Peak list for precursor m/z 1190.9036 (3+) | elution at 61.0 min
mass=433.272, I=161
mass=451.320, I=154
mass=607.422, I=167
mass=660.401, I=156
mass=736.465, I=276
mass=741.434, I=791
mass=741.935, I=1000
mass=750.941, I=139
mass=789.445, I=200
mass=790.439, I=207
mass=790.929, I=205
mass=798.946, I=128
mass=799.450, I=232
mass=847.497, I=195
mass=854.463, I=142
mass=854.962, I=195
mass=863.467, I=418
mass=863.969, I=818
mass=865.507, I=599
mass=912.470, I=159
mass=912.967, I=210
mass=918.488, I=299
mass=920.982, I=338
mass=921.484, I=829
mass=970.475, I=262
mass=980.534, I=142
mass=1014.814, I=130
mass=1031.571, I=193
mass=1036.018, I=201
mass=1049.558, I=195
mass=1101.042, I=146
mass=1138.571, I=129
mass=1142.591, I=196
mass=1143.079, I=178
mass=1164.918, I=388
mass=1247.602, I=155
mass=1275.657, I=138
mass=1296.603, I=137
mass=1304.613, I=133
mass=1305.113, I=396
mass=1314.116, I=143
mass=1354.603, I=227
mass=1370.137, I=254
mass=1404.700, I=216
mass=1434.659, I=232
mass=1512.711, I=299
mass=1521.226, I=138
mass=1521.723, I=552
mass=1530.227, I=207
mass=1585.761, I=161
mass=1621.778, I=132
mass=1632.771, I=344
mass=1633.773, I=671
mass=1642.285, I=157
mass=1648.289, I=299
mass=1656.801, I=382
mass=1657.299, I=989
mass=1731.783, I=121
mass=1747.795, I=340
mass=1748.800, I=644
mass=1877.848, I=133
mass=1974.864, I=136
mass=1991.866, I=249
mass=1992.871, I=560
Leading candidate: [+304.2071]-QINEELENENDDEDK[+304.2071]S[+79.9663]DEERK[+304.2071], 99%
Monoisotopic mass: 3569.6828 Da | Error: +1.7 ppm | Intensity explained: 52% | Bonds covered: 13 of 20 | Neutral mass: 3569.689 Da
Interpreted peaks:
* 433.272 = b1
* 451.320 = y1
* 607.422 = y2
* 660.401 = b3
* 736.465 = y3
* 741.434 = y7-H3PO4 2+
* 741.935 = y7-H3PO4 2+ iso1
* 789.445 = b4
* 798.946 = y8-H3PO4 2+
* 799.450 = y8-H3PO4 2+ iso1
* 847.497 = y4-H2O
* 863.467 = y9-H3PO4 2+
* 863.969 = y9-H3PO4 2+ iso1
* 865.507 = y4
* 918.488 = b5
* 920.982 = y10-H3PO4 2+
* 980.534 = y5
* 1031.571 = b6
* 1049.558 = y6-H3PO4
* 1304.613 = b17-H3PO4 2+
* 1305.113 = b17-H3PO4 2+ iso1
* 1632.771 = b11
* 1633.773 = b11 iso1
* 1747.795 = b12
* 1748.800 = b12 iso1
* 1991.866 = b14
* 1992.871 = b14 iso1

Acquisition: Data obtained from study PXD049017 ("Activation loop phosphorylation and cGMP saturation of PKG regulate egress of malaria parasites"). Sample source (organism): Plasmodium falciparum 3D7. Recorded for this sample: strain: 3D7; material: schizonts; treatment: compound 2 for 2 h then washout for 15 min; extract: phosphopeptides (SMOAC TiO2 and Fe-NTA), high pH reversed-phase fraction; tmt mix: PKG-GFP control, pkg T695A and pkg T695E lines (rapamycin treated), 3 biological x 2 technical replicates; fraction: 4. Proteins were digested with trypsin. The instrument was Orbitrap Eclipse, and the fragmentation method was CID.